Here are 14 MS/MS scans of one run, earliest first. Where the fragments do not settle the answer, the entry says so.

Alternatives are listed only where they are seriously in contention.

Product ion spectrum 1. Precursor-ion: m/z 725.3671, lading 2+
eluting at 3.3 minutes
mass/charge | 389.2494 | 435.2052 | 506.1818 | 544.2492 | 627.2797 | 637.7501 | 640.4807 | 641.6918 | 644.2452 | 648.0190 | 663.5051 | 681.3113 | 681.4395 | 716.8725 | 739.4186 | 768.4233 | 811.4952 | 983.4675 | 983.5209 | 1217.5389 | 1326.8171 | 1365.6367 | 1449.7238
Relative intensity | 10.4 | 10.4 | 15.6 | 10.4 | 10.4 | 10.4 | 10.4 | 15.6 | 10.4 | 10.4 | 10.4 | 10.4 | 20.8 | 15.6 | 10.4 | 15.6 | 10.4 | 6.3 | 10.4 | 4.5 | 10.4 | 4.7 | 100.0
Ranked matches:
#1 SKNHTNHNQNKK, probability 0.70
Fragment annotation: 389.2494: y(3) | 768.4233: y(6) | 983.5209: y(8) | 1449.7238: precursor

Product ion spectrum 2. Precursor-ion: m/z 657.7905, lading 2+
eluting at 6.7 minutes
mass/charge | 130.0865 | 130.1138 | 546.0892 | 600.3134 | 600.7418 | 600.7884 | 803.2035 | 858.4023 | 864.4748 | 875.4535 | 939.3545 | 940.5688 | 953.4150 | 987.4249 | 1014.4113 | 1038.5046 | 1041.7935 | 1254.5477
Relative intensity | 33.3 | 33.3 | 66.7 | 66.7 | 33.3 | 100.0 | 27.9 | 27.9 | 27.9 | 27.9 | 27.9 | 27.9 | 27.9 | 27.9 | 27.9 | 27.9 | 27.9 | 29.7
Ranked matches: none found

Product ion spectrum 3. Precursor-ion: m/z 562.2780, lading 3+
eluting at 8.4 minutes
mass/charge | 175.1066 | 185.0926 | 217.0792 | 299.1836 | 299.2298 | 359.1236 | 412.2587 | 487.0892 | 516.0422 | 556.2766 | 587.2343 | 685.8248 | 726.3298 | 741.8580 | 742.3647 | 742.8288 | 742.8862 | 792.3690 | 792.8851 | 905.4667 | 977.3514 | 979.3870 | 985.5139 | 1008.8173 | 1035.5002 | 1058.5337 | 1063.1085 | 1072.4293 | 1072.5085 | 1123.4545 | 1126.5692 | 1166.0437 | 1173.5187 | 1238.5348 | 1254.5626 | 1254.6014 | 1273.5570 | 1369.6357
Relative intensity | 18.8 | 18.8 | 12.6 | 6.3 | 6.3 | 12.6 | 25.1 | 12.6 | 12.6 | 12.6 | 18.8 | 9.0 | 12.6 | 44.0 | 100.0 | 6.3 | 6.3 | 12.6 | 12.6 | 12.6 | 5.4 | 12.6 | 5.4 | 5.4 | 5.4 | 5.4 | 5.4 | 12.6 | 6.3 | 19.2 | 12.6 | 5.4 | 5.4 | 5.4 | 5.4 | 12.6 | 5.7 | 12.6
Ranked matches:
#1 TTLDENDC(+57.02)KPVPPAK, probability 0.90
Modifications: carbamidomethylation on C8
Molecular formula: C71H117N19O26S
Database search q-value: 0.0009
Order not shown by the fragments: E5-V11, P13-K15
Fragment annotation: 175.1066: a(2) | 185.0926: b(2)-H2O | 412.2587: y(4) | 556.2766: precursor-H2O+++ | 685.8248: b(12)++ | 741.8580: y(13)++ | 792.3690: y(14)++ | 1254.6014: y(11) | 1273.5570: b(11) | 1369.6357: y(12)

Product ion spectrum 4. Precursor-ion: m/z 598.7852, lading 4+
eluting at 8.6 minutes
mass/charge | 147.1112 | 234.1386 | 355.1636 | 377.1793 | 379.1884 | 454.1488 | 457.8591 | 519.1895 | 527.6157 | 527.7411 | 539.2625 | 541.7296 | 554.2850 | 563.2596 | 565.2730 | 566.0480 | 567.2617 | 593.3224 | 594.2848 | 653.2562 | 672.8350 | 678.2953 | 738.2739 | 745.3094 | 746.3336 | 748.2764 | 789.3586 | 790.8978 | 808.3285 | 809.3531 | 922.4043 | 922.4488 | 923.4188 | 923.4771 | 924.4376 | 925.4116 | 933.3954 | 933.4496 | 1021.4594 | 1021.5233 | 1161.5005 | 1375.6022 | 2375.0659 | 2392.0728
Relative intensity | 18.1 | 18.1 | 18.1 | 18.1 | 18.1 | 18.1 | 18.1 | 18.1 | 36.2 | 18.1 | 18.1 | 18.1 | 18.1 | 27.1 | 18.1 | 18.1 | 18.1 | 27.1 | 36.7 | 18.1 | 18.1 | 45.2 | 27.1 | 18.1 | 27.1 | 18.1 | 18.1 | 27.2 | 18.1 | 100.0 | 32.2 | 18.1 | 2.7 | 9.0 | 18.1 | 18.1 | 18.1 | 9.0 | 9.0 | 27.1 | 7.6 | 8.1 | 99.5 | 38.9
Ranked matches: not identified

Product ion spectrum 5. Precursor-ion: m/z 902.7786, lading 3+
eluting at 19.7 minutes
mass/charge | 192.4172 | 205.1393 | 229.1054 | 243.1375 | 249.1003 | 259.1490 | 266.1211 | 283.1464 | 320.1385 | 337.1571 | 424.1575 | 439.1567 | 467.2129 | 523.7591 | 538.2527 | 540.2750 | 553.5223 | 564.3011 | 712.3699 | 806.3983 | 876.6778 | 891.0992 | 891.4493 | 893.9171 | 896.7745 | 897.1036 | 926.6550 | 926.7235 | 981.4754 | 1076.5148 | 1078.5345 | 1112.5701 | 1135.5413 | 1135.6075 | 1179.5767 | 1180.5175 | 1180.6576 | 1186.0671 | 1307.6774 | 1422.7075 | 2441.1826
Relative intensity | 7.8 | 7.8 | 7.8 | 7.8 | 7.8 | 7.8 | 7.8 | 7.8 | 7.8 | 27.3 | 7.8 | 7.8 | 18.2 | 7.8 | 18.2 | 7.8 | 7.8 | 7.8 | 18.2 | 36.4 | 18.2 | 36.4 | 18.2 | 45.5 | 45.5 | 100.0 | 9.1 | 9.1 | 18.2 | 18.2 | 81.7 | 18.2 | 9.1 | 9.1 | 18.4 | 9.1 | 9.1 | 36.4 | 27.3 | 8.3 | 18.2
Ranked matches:
#1 QHAFAHIDNHLDKTPSEYIQWR, probability 0.90
Modifications: none
Molecular formula: C122H176N36O35
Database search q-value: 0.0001
Order not shown by the fragments: Q1-H2, F4-A5, H6-L11, S16-R22
Fragment annotation: 249.1003: b(2)-NH3 | 266.1211: b(2) | 320.1385: b(3)-NH3 | 337.1571: b(3) | 467.2129: b(4)-NH3 | 806.3983: b(14)-NH3++ | 896.7745: precursor-H2O+++ | 897.1036: precursor-NH3+++ | 981.4754: y(7) | 1076.5148: y(17)++ | 1078.5345: y(8) | 1179.5767: y(9) | 1307.6774: y(10) | 1422.7075: y(11) | 2441.1826: y(20)

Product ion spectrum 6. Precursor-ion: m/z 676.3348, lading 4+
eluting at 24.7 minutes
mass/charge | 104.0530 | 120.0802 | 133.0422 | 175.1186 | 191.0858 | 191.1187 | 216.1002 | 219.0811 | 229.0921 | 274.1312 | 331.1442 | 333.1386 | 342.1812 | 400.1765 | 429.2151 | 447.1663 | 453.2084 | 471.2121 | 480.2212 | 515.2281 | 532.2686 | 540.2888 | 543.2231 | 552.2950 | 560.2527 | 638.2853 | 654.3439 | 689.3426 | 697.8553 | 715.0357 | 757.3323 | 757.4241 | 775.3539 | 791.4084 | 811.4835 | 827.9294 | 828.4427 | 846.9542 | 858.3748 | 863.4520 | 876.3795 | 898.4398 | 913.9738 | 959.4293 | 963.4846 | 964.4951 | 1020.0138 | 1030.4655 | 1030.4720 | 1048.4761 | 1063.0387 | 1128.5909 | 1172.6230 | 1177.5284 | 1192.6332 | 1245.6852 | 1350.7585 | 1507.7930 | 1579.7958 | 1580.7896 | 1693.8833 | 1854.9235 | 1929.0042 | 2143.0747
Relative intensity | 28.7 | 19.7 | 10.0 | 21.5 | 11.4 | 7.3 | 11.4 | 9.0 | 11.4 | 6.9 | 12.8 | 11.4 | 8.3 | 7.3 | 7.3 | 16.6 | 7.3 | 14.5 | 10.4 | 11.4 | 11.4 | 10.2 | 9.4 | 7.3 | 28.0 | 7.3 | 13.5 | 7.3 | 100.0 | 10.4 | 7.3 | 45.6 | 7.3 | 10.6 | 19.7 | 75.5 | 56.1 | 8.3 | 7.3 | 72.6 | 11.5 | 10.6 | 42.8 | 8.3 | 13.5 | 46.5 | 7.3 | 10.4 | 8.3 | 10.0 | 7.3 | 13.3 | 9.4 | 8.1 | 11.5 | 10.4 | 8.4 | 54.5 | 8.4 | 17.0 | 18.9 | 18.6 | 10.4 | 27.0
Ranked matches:
#1 MSNNISQTTAFISDINHAPKEIDR, probability 0.99
Modifications: none
Molecular formula: C114H184N34O40S
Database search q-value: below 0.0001
Order not shown by the fragments: M1-S2, S6-Q7, N16-H17, P19-K20, E21-D23
Fragment annotation: 104.0530: Imm-M | 120.0802: Imm-F | 175.1186: y(1) | 191.0858: a(2) | 216.1002: internal-SQ | 219.0811: b(2) | 229.0921: internal-NN | 342.1812: internal-NNI | 447.1663: b(4) | 480.2212: internal-DINH | 532.2686: y(4) | 540.2888: y(9)++ | 543.2231: b(5)-NH3 | 552.2950: y(14)+++ | 560.2527: b(5) | 654.3439: y(11)++ | 689.3426: y(12)-NH3++ | 697.8553: y(12)++ | 715.0357: y(19)+++ | 757.3323: b(7)-H2O | 757.4241: y(6) | 775.3539: b(7) | 827.9294: y(14)++ | 828.4427: y(7) | 858.3748: b(8)-H2O | 863.4520: y(15)++ | 876.3795: b(8) | 913.9738: y(16)++ | 959.4293: b(9)-H2O | 964.4951: y(17)++ | 1020.0138: y(18)-NH3++ | 1030.4655: b(10)-H2O | 1048.4761: b(10) | 1063.0387: y(19)-H2O++ | 1128.5909: y(20)++ | 1177.5284: b(11)-H2O | 1192.6332: y(10) | 1507.7930: y(13) | 2143.0747: y(19)

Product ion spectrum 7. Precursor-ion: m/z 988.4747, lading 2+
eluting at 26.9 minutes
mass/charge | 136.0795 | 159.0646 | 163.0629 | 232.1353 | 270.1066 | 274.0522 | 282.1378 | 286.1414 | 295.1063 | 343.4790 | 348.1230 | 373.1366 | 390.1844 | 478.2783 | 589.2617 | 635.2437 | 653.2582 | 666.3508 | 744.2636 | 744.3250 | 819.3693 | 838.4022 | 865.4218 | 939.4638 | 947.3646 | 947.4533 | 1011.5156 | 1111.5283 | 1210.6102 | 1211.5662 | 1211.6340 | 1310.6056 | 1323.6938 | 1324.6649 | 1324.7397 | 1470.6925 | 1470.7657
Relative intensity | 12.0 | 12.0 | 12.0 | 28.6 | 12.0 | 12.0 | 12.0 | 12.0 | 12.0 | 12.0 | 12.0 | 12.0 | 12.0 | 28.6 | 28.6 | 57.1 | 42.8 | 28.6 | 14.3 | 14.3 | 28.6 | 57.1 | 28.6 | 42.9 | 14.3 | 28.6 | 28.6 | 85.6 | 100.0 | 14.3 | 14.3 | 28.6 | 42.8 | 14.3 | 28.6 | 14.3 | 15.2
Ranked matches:
#1 TGEAFM(+15.99)IVTATGDSTFVGR, probability 0.90
Modifications: oxidation on M6
Molecular formula: C85H134N22O30S
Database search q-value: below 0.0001
Order not shown by the fragments: T1-M6, T9-A10, G12-D13, S14-T15, F16-R19
Fragment annotation: 270.1066: b(3)-H2O | 478.2783: y(4) | 589.2617: b(6)-CH4SO | 635.2437: b(6)-H2O | 653.2582: b(6) | 666.3508: y(6) | 838.4022: y(8) | 865.4218: b(8) | 939.4638: y(9) | 1111.5283: y(11) | 1210.6102: y(12) | 1310.6056: b(13) | 1323.6938: y(13)

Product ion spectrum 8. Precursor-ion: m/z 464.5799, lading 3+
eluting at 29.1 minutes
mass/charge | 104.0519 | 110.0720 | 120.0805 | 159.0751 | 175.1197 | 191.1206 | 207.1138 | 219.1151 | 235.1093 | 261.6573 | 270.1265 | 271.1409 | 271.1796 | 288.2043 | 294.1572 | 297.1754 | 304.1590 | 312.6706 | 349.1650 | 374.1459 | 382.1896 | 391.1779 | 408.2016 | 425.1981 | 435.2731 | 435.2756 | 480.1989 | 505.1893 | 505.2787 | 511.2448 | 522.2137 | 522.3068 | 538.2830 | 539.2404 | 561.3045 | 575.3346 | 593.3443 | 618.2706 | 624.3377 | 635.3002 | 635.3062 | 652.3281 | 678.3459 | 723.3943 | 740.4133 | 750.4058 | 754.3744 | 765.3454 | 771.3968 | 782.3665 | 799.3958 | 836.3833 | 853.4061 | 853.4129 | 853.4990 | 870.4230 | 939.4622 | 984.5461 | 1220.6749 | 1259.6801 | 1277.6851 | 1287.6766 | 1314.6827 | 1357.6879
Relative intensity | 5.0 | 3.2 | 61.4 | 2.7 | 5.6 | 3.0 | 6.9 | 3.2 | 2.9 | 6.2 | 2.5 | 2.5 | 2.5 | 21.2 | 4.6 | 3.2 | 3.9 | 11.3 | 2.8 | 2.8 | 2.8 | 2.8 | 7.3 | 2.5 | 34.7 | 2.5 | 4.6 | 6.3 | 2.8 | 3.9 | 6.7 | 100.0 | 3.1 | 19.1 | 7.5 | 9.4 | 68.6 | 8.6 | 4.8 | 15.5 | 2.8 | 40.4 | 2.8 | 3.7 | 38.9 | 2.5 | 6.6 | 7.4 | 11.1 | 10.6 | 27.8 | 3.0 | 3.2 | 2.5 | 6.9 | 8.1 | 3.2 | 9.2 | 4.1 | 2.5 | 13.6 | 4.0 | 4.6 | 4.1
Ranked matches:
#1 NGVHMIFASFIR, probability 0.99
Modifications: none
Molecular formula: C64H98N18O15S
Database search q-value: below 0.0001
Order not shown by the fragments: none
Fragment annotation: 104.0519: Imm-M | 110.0720: Imm-H | 120.0805: Imm-F | 175.1197: y(1) | 191.1206: internal-FA-CO | 207.1138: internal-SF-CO | 219.1151: internal-FA | 235.1093: internal-SF | 261.6573: y(4)++ | 270.1265: b(5)++ | 271.1409: b(3) | 271.1796: y(2)-NH3 | 288.2043: y(2) | 294.1572: internal-GVH | 297.1754: y(5)++ | 391.1779: b(4)-NH3 | 408.2016: b(4) | 425.1981: internal-GVHM | 435.2731: y(3) | 505.2787: y(4)-NH3 | 511.2448: a(5) | 522.2137: b(5)-NH3 | 522.3068: y(4) | 539.2404: b(5) | 561.3045: y(9)++ | 575.3346: y(5)-H2O | 593.3443: y(5) | 635.3002: b(6)-NH3 | 652.3281: b(6) | 723.3943: y(6)-NH3 | 740.4133: y(6) | 771.3968: a(7) | 782.3665: b(7)-NH3 | 799.3958: b(7) | 853.4061: b(8)-NH3 | 853.4990: y(7) | 939.4622: b(9)-H2O | 984.5461: y(8) | 1220.6749: y(10) | 1259.6801: y(11)-H2O | 1277.6851: y(11)

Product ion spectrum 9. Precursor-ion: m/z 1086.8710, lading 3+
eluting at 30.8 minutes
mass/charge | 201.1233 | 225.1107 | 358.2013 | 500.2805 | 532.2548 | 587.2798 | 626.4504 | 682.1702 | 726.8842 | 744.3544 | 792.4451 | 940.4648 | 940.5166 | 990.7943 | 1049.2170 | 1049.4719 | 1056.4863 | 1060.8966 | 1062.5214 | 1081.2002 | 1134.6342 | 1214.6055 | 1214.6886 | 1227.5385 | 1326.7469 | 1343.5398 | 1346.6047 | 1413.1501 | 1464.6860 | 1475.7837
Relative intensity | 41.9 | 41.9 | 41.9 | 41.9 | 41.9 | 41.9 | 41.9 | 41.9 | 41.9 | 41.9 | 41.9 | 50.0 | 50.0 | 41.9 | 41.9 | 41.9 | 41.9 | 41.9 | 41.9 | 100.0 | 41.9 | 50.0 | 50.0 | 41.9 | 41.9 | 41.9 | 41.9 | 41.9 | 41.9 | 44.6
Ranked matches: no peptide assigned

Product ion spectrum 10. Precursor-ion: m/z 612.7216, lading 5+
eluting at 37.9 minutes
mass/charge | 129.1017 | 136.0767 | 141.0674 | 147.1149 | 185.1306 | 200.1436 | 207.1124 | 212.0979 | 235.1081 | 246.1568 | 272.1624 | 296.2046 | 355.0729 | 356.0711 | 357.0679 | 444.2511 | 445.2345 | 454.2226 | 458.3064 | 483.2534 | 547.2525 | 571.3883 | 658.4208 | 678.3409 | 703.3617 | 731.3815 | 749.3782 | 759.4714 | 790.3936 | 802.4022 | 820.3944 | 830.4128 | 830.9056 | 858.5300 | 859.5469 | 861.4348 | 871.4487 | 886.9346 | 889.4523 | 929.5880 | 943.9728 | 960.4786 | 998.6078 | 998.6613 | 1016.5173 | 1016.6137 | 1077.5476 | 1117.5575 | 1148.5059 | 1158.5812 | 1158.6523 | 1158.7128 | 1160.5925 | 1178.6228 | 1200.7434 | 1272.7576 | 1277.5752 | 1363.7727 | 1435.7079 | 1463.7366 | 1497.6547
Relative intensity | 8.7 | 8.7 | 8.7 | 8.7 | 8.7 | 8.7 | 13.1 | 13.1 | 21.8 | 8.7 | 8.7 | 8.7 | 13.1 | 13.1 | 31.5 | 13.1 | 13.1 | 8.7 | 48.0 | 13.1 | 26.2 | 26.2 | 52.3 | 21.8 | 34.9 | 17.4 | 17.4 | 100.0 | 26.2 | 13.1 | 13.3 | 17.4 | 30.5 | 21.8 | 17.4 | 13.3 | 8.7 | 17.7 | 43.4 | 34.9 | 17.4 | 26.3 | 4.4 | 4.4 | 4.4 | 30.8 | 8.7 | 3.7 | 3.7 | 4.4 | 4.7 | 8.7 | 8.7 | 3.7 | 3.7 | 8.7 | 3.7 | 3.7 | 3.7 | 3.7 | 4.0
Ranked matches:
#1 HHGSEKEQHALIYEILLSIASGGVEDVK, probability 0.60
Fragment annotation: 129.1017: y(1)-H2O | 136.0767: Imm-Y | 147.1149: y(1) | 703.3617: y(7) | 790.3936: y(8) | 830.4128: b(14)++ | 861.4348: y(9) | 886.9346: b(15)++

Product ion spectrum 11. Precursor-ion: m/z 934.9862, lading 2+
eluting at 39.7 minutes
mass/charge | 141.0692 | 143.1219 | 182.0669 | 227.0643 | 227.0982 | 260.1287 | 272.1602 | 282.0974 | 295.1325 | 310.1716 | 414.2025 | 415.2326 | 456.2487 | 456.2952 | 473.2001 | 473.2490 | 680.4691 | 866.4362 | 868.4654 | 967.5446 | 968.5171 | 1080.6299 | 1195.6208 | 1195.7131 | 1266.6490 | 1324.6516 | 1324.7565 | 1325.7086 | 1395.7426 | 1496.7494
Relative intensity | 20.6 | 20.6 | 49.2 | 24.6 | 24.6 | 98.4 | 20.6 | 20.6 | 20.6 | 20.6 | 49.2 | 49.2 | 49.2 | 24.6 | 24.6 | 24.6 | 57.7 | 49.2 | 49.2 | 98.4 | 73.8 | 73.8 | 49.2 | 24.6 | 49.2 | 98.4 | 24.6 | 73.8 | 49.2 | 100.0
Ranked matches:
#1 TGTLTAEDLVFEGLAGFK, probability 0.90
Modifications: none
Molecular formula: C85H133N19O28
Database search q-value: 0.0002
Order not shown by the fragments: T1-T3, A6-E7, F11-K18
Fragment annotation: 141.0692: b(2)-H2O | 260.1287: b(3) | 456.2487: b(5)-H2O | 868.4654: y(8) | 967.5446: y(9) | 1080.6299: y(10) | 1195.6208: y(11) | 1395.7426: y(13) | 1496.7494: y(14)

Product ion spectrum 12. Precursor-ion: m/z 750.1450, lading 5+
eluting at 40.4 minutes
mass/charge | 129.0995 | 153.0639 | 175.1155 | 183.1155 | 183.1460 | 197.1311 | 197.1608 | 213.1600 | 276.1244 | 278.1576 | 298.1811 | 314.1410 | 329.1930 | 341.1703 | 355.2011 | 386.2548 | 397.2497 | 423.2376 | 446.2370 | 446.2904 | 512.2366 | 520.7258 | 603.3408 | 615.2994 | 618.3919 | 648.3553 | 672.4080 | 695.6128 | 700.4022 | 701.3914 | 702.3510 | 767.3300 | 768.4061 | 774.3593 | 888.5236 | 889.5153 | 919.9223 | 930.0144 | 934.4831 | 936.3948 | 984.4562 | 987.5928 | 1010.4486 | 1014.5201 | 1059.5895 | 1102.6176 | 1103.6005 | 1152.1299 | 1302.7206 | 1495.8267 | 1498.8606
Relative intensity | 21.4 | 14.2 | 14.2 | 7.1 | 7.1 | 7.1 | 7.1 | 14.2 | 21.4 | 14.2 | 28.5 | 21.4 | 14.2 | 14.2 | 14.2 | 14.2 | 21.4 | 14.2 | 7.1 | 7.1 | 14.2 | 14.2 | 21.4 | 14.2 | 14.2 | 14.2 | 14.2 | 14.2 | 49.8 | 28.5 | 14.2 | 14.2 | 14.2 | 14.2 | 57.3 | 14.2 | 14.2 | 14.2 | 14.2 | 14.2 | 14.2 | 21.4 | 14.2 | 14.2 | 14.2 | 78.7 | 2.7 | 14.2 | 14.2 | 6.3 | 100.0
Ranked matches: unassigned

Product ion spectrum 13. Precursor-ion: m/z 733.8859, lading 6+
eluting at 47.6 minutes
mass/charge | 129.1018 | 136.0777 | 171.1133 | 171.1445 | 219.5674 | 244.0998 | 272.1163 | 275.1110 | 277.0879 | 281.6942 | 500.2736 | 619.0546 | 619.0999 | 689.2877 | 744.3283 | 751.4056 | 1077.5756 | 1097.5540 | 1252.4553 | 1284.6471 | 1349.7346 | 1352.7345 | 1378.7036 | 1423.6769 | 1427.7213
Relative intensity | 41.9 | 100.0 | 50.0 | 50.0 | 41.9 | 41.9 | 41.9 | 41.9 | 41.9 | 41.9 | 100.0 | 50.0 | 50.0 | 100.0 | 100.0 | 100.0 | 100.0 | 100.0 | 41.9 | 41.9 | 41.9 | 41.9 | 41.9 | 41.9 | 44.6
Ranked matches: no reliable match

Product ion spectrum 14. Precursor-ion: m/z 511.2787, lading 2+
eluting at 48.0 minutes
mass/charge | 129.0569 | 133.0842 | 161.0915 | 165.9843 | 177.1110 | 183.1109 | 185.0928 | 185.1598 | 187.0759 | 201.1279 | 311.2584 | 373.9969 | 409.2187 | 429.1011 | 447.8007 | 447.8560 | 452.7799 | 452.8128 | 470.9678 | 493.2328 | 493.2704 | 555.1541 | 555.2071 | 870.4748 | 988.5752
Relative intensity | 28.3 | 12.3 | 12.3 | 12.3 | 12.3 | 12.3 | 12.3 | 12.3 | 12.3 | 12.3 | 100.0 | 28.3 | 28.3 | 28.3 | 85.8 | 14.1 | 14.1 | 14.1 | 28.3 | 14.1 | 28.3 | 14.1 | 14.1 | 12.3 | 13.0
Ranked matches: no confident match

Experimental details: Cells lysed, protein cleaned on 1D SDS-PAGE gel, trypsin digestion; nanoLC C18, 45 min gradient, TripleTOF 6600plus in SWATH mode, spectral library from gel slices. Sample details: organism: Schwanniomyces etchellsii; strain: CECT 11406; material: yeast cells. Digestion protease: trypsin. Tandem mass spectra were obtained on TripleTOF 6600+.